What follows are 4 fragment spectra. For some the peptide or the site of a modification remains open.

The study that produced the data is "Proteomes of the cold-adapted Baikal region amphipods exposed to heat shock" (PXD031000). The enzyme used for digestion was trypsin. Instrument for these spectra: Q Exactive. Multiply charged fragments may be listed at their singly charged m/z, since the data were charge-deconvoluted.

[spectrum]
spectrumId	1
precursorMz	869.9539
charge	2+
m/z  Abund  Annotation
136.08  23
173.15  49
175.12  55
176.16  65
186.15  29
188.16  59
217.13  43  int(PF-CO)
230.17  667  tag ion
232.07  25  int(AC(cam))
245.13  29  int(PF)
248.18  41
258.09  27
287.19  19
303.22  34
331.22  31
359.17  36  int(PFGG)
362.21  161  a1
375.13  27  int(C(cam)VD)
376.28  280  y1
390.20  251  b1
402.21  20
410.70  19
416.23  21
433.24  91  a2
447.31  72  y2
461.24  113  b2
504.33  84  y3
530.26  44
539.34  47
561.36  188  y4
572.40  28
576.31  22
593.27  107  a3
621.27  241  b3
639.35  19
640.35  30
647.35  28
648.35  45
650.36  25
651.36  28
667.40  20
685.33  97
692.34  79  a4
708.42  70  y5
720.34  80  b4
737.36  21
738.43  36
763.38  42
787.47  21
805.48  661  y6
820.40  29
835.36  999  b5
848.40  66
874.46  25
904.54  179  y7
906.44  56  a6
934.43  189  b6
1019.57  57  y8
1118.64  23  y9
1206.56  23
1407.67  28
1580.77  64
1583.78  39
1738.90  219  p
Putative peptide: (tmt)-C(cam)AC(cam)VDVPFGGAK(tmt) - 99%
Mass error: -0.9 ppm

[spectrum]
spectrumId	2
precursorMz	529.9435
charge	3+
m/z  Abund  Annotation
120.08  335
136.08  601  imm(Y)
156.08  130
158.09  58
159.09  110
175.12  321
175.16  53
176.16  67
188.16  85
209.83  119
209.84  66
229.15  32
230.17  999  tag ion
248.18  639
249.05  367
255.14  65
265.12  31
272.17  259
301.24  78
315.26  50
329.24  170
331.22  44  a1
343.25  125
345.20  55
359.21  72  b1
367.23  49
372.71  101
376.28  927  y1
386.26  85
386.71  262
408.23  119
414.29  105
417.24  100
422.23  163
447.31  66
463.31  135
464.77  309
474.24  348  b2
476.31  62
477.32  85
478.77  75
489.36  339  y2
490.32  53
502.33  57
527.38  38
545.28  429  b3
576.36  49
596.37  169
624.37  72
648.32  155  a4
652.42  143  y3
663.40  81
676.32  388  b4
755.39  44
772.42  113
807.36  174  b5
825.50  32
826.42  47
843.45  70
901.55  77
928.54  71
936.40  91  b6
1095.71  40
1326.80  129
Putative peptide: (tmt)-EDAMMEYLK(tmt) - 99%
Mass error: -0.2 ppm

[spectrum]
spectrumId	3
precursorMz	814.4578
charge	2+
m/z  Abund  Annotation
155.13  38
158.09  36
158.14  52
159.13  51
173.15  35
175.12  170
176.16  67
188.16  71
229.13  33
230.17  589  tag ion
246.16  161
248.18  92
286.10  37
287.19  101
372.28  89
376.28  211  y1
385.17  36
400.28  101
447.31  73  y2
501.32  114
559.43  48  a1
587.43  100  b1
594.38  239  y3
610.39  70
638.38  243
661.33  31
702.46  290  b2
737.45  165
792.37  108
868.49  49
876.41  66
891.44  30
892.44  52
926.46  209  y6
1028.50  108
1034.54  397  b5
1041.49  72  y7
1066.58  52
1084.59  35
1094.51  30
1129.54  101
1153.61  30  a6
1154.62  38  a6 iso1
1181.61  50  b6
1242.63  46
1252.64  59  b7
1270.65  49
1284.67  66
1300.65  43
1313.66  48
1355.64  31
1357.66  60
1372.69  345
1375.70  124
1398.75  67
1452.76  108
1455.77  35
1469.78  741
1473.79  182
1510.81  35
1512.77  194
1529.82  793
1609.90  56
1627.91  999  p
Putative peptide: (tmt)-K(tmt)DGC(cam)DFAK(tmt) - 95%
Mass error: +0.1 ppm

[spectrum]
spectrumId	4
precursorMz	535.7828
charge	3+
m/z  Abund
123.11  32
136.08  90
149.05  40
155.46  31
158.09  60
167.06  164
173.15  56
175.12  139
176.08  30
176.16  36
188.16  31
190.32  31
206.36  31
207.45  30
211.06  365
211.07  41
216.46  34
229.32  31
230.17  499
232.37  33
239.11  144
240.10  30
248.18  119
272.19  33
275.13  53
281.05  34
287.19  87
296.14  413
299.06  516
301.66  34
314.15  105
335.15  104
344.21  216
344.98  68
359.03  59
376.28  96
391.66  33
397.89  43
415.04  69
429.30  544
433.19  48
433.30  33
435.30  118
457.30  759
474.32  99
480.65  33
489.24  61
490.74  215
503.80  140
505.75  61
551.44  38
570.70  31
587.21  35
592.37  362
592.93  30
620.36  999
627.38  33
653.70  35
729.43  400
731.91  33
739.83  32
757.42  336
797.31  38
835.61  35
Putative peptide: no confident match